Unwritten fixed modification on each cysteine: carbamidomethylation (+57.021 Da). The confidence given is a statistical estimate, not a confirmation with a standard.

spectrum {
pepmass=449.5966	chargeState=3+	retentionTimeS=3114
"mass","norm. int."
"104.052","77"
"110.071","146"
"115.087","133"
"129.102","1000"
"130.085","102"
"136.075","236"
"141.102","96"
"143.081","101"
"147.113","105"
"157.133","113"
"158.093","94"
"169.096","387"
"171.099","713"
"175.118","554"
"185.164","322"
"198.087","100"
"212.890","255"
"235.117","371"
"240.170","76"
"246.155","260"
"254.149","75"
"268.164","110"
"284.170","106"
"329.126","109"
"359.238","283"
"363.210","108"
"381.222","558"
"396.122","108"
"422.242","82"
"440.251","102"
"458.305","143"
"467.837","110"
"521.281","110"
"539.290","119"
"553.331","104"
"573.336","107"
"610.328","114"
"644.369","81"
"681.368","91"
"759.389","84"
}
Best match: LPAVTALAAGTPHK
Assignment confidence: very strong
Competing matches: n/a
Mods: none
Elemental formula: C61H103N17O17
Mass error: -2.8 ppm
Share of listed intensity explained: 34%
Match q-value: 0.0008
Precursor neutral mass: 1345.768 Da
Residues whose order the peaks leave open: L1-A6, G10-T11
Interpreted peaks: Imm-H 110.071; y(1)-18 129.102; y(1)-17 130.085; y(1) 147.113; y(2) 284.170; y(3)-18 363.210; y(3) 381.222; y(5)-18 521.281; y(5) 539.290; b(6) 553.331; y(6) 610.328; y(7) 681.368
Probable co-eluting peptide: QSMLKDADVLAR/3 at m/z 449.57, with y(1) 175.118; y(2) 246.155; y(3) 359.238; y(4) 458.305; y(5) 573.336; y(6) 644.369

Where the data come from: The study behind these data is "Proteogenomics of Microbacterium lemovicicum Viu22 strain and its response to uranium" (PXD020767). The material is from Microbacterium sp. LEw-1055. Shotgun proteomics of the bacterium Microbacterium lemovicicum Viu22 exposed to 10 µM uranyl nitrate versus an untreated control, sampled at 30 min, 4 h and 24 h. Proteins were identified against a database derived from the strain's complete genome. Sample conditions: strain: Viu22. Proteolytic enzyme: trypsin. The data come from Q Exactive HF.